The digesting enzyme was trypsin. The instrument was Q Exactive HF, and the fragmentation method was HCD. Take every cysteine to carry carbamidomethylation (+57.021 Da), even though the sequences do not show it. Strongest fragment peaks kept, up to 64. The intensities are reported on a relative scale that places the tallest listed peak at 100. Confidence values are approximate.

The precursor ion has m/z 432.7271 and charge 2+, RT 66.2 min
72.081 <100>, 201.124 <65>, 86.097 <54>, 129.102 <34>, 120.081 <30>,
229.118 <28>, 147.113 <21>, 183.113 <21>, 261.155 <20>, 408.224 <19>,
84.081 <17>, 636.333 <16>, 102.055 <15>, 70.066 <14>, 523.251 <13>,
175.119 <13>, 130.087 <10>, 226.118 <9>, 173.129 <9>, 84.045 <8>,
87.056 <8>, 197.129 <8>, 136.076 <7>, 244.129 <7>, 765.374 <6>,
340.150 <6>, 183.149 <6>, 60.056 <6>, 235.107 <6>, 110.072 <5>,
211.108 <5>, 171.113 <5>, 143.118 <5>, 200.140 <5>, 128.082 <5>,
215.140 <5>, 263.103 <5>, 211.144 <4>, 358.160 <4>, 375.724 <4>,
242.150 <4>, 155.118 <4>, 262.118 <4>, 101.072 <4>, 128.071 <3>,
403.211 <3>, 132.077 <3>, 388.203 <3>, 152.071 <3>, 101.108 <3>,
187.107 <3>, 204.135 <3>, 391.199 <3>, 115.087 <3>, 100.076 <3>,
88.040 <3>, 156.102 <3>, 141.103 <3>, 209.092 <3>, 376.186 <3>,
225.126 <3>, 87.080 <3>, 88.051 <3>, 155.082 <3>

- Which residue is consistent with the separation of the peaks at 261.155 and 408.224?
  Difference 147.069, in line with phenylalanine (F) (residue mass 147.068).

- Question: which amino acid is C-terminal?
  Lysine, symbol K.

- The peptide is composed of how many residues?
  7 amino acid residues.

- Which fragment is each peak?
    147.113 y1 +K
  261.155 y2 +N
  408.224 y3 +F
  523.251 y4 +D
  636.333 y5 +I
  765.374 y6 +E
  229.118 b2 +VE
  129.102 y1-H2O
  130.087 y1-NH3
  244.129 y2-NH3
  391.199 y3-NH3
  211.108 b2-H2O
  201.124 a2
  235.107 int. DF-CO
  262.118 int. FN
  263.103 int. DF
  340.150 int. EID-H2O
  358.160 int. EID
  376.186 int. IDF
  72.081 imm(V)
  84.045 imm(E-H2O)
  84.081 imm(K-NH3)
  86.097 imm(L/I)
  87.056 imm(N)
  88.040 imm(D)
  101.108 imm(K)
  102.055 imm(E)
  120.081 imm(F)

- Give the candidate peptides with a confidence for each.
  VEIDFNK (prob. 0.99)